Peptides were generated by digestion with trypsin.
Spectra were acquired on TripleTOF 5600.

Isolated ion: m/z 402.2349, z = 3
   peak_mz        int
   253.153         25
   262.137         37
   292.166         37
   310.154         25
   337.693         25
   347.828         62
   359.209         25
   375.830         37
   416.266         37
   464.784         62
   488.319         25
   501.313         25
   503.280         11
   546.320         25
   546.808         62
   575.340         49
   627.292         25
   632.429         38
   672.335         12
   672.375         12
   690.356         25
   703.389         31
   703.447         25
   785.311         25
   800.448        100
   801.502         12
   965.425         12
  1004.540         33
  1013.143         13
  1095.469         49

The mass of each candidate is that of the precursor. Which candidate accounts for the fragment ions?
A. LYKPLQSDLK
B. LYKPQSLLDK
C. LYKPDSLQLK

The answer is LYKPQSLLDK, option B. In terms of matched b and y ions, the counts are 3 for A, 5 for B and 3 for C.

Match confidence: confident, 99%
Labelled peaks: 262.137 y2; 575.340 y5; 703.389 y6; 800.448 y7; 464.784 y8²⁺